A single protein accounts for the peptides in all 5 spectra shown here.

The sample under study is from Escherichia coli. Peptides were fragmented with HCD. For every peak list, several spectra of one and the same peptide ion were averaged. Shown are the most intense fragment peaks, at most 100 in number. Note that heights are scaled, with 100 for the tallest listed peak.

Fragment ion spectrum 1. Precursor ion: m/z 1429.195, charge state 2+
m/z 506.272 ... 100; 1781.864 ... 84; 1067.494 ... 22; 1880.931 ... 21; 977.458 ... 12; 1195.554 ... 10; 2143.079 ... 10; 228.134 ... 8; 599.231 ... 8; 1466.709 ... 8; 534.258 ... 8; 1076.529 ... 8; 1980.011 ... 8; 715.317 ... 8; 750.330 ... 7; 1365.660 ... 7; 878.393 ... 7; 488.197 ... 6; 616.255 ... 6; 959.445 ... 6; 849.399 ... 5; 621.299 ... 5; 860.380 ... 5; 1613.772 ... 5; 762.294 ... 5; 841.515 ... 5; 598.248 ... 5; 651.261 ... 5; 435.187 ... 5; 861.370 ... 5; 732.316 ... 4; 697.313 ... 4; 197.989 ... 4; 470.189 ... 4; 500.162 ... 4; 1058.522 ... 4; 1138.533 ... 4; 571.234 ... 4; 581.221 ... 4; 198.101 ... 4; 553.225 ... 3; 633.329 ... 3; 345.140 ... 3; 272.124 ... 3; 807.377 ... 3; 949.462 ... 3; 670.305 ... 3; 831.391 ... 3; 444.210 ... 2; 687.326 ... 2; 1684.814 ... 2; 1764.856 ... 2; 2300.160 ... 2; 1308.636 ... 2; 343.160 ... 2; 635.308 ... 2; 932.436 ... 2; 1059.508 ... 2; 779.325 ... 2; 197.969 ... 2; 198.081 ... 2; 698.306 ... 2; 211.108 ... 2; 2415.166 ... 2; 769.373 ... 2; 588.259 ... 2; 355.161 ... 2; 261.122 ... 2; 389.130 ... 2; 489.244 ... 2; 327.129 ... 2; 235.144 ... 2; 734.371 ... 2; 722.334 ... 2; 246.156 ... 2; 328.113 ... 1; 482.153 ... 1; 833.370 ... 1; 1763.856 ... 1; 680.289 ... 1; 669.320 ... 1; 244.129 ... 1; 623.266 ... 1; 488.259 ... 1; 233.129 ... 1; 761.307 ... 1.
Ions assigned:
211.108,b2-NH3
228.134,b2
233.129,internal-PY-CO
246.156,y2
261.122,internal-PY
272.124,internal-N[+0.9840]GV
327.129,internal-QN[+0.9840]T-H2O
343.160,b3
345.140,internal-QN[+0.9840]T
389.130,internal-N[+0.9840]TN[+0.9840]G
435.187,internal-N[+0.9840]GVY
444.210,b4
488.259,y4-H2O
489.244,y4-NH3
506.272,y4
588.259,a6
598.248,b6-H2O
599.231,b6-NH3
616.255,b6
621.299,y5
697.313,b7-H2O
698.306,b7-NH3
807.377,y6
860.380,b8-H2O
861.370,b8-NH3
878.393,b8
949.462,a9
959.445,b9-H2O
977.458,b9
1058.522,b10-H2O
1059.508,b10-NH3
1067.494,y8
1076.529,b10
1138.533,y9
1195.554,y10
1308.636,y11
1365.660,y12
1466.709,y13
1613.772,y14
1684.814,y15
1763.856,y16-H2O
1764.856,y16-H2O+i
1781.864,y16
1880.931,y17
1980.011,y18
2143.079,y19
Likeliest peptide: VQN[+0.9840]TN[+0.9840]GVYVVPAFTGLGAPYWDPYAR
Conf.: 99%

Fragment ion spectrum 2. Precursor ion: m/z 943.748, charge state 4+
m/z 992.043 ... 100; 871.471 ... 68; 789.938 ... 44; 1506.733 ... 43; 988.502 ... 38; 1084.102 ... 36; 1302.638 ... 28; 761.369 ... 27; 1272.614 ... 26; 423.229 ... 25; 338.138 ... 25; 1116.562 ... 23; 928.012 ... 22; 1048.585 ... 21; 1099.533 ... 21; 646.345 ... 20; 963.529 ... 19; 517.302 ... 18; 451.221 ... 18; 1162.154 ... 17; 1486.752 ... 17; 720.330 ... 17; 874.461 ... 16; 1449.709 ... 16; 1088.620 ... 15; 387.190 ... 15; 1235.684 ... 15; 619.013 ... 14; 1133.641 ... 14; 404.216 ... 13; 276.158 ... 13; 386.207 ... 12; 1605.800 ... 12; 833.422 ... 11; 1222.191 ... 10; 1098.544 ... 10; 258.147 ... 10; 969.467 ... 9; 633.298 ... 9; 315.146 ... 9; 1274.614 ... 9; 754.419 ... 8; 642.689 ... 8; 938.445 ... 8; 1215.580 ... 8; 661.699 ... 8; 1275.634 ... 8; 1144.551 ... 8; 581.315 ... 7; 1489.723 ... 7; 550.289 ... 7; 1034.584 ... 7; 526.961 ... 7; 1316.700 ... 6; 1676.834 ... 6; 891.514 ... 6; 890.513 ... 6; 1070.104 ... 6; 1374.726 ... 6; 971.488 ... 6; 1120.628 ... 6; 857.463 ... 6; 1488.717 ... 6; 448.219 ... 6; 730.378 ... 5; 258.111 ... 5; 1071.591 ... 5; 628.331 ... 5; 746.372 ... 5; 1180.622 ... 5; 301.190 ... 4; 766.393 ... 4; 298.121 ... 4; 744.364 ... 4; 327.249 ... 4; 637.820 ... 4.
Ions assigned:
258.111,internal-QE
258.147,y2-H2O
276.158,y2
315.146,internal-WQ
386.207,y3-H2O
387.190,y3-NH3
404.216,y3
517.302,y4
526.961,b15³⁺
581.315,b16³⁺
619.013,b17³⁺
628.331,y5-H2O
642.689,b18³⁺
646.345,y5
661.699,b19³⁺
754.419,b14²⁺
761.369,y6
789.938,b15²⁺
871.471,b16²⁺
874.461,y7
928.012,b17²⁺
963.529,b18²⁺
988.502,y8
992.043,b19²⁺
1048.585,b20²⁺
1084.102,b21²⁺
1098.544,y9-H2O
1099.533,y9-NH3
1116.562,y9
1133.641,b22²⁺
1162.154,b23²⁺
1235.684,b24²⁺
1302.638,y10
1449.709,y11
1488.717,y12-H2O
1489.723,y12-H2O+i
1506.733,y12
1605.800,y13
1676.834,y14
Likeliest peptide: VERPEVREVTALGAAYLAGLAVGFWQNLDELQEK
Conf.: 99%

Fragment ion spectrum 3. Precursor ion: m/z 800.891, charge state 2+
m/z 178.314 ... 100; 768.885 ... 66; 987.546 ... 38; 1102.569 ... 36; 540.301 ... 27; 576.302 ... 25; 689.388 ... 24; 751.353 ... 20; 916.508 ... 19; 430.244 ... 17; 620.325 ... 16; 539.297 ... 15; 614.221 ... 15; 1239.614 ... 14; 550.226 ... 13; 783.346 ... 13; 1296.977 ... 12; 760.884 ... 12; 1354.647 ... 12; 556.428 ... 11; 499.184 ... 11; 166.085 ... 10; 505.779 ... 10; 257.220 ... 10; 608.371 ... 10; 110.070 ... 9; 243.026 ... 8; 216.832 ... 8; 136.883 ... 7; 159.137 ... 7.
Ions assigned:
110.070,immonium H
499.184,b4
550.226,b5-CH4SO
576.302,y5
614.221,b5
620.325,y11²⁺
689.388,y6
751.353,y13²⁺
768.885,precursor-CH4SO²⁺
916.508,y8
987.546,y9
1102.569,y10
1239.614,y11
1354.647,y12
Likeliest peptide: VM[+15.9949]DHDANIISVSQR
Conf.: 99%

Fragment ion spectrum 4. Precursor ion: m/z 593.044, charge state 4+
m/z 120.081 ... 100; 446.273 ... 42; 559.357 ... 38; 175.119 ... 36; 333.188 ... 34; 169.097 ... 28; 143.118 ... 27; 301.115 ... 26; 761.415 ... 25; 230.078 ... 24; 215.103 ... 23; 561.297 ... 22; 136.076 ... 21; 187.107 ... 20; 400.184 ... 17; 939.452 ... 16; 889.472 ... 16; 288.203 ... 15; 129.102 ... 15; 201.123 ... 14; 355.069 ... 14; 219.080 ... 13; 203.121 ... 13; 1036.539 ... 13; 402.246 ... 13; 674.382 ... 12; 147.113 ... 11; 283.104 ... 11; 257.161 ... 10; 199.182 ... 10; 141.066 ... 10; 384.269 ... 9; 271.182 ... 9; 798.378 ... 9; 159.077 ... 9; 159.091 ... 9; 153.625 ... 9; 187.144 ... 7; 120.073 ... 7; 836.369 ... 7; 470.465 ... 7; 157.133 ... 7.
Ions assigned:
120.081,immonium F
141.066,internal-GT-H2O
159.077,internal-GT
175.119,y1
187.107,a2
215.103,b2
230.078,internal-DGG
301.115,internal-DGGA
333.188,y3
400.184,b5
446.273,y4
559.357,y5
674.382,y6
761.415,y7
798.378,b9
889.472,y8
1036.539,y9
Likeliest peptide: VDGGAVANNFLM[+15.9949]QFQSDILGTR
Conf.: 99%

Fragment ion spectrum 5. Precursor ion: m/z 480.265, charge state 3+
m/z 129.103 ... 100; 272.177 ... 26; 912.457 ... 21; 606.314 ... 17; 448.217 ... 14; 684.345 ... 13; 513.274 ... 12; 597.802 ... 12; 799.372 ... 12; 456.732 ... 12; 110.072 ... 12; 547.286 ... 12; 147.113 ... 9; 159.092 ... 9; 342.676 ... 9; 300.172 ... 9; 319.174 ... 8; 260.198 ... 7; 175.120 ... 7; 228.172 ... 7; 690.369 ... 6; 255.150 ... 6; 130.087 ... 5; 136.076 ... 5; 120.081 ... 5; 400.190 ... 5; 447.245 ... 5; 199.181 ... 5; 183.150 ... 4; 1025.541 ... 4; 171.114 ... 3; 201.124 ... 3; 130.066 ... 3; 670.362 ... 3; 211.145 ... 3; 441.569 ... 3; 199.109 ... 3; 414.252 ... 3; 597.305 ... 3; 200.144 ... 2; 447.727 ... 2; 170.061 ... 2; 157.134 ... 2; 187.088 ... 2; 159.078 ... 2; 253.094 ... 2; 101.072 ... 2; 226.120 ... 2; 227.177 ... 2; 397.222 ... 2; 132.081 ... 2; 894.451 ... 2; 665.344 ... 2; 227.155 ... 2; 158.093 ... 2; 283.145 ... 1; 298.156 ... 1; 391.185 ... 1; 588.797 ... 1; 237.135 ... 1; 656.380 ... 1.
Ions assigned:
110.072,immonium H
158.093,y1-NH3
159.092,immonium W
175.120,y1
199.181,internal-IL-CO
211.145,b2-NH3
227.177,internal-IL
228.172,b2
237.135,internal-HV
253.094,internal-DH
272.177,internal-WI-CO
300.172,internal-WI
319.174,y3
342.676,y6²⁺
391.185,y7-H2O²⁺
397.222,b3-NH3
400.190,y7²⁺
414.252,b3
447.245,y11³⁺
447.727,y8-H2O²⁺
448.217,y4
456.732,y8²⁺
513.274,y9²⁺
547.286,y5
597.305,y10-H2O²⁺
597.802,y10-NH3²⁺
606.314,y10²⁺
670.362,y11²⁺
684.345,y6
799.372,y7
894.451,y8-H2O
912.457,y8
1025.541,y9
Likeliest peptide: VKWILDHVEGSR
Conf.: 99%

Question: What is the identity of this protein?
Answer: Glycerol kinase (glpK, P0A6F3).

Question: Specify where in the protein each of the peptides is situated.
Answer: VMDHDANIISVSQR (21-34), VKWILDHVEGSR (142-153), VQNTNGVYVVPAFTGLGAPYWDPYAR (337-362), VDGGAVANNFLMQFQSDILGTR (409-430), VERPEVREVTALGAAYLAGLAVGFWQNLDELQEK (431-464).

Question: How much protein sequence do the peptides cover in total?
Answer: Sequence coverage is 22% (108 of 502 residues).